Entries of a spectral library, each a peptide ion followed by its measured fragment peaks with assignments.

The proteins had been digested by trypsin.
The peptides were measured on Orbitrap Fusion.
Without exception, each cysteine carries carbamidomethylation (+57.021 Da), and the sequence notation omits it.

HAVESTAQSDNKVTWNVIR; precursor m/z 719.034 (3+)
129.1020; 274 / 136.0755; 106 / 173.5630; 194 / 175.1188; 194 "y1" / 181.1081; 330 "a2" / 209.1031; 950 "b2" / 226.1184; 195 / 230.0809; 174 /
235.1188; 87 / 290.1602; 160 "b3-H2O" / 301.1868; 284 / 308.1713; 163 "b3" / 437.2130; 135 "b4" / 501.3146; 175 "y4" / 607.2825; 183 "b6-H2O" / 625.2983; 91 "b6" /
650.3811; 112 / 687.3972; 335 "y5" / 696.3293; 153 "b7" / 709.9052; 202 / 713.3618; 259 "prec-NH3³⁺" / 721.8746; 91 "y12-NH3²⁺" / 788.4404; 1000 "y6" / 816.4309; 89 "y14²⁺" /
824.3888; 187 "b8" / 859.9491; 272 "y15²⁺" / 887.5104; 656 "y7" / 924.4676; 164 "y16²⁺" / 924.9669; 257 "y16²⁺ M+1" / 965.9906; 87 / 974.0025; 444 "y17²⁺" / 1009.5202; 255 "y18²⁺" /
1015.6040; 115 "y8" / 1026.4521; 161 "b10" / 1127.5823; 163 / 1130.6483; 95 / 1136.4927; 240 / 1140.4895; 96 "b11" / 1244.6678; 141 "y10" / 1331.7065; 134 "y11"
Confidence: firm, 99%

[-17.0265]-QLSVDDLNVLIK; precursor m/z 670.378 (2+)
129.1021; 86 "y1-H2O" / 130.0860; 131 "y1-NH3" / 141.1019; 132 / 147.1127; 256 "y1" / 159.1125; 397 "internal-SV-CO" / 187.1070; 156 "internal-SV" / 197.1282; 74 "a2" / 225.1230; 98 "b2" /
260.1962; 165 "y2" / 294.1450; 86 "b3-H2O" / 302.1337; 87 "internal-SVD" / 312.1544; 221 "b3" / 327.2013; 119 "internal-LNV" / 330.1289; 98 "internal-VDD" / 359.0283; 78 / 360.0285; 206 /
361.0249; 160 / 362.0249; 162 / 365.2179; 268 / 373.2810; 328 "y3" / 383.2290; 114 "a4" / 393.2121; 141 "b4-H2O" / 411.2225; 64 "b4" / 417.1596; 54 "internal-SVDD" /
440.2865; 68 "internal-LNVL" / 442.2288; 133 "internal-DLNV" / 458.1880; 136 "internal-DDLN" / 472.3501; 94 "y4" / 512.2312; 57 / 526.2502; 64 "b5" / 540.2321; 58 / 557.2559; 284 /
586.3900; 189 "y5" / 623.2661; 57 "b6-H2O" / 641.2802; 100 "b6" / 699.4769; 200 "y6" / 814.5044; 265 "y7" / 929.5295; 1000 "y8" / 967.4764; 124 "b9" / 1028.6023; 77 "y9"
Confidence: firm, 99%

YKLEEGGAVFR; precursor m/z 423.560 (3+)
120.0808; 154 "imm F" / 129.1022; 314 / 136.0757; 614 "imm Y" / 141.0658; 71 / 143.1180; 148 / 158.0923; 87 "y1-NH3" / 173.5491; 62 / 175.1189; 460 "y1" /
178.0860; 115 / 205.1004; 65 / 211.1310; 58 "y3²⁺" / 215.1381; 70 "internal-LE-CO" / 223.1076; 1000 / 232.1403; 62 / 233.0955; 77 / 243.1339; 74 "internal-LE" /
251.1032; 85 / 292.1649; 67 "b2" / 305.1602; 194 "y2-NH3" / 322.1870; 559 "y2" / 330.6945; 77 / 346.1539; 97 / 363.1813; 186 / 399.2249; 57 /
421.2552; 459 "y3" / 450.2473; 88 / 473.2883; 68 / 474.2927; 92 / 492.2931; 185 "y4" / 494.2205; 227 / 549.3145; 227 "y5" / 563.3284; 68 /
595.2689; 767 / 605.2526; 87 / 606.3386; 210 "y6" / 633.3188; 85 / 660.3829; 84 / 674.4114; 80 / 735.3804; 111 "y7" / 746.4548; 69
Confidence: firm, 99%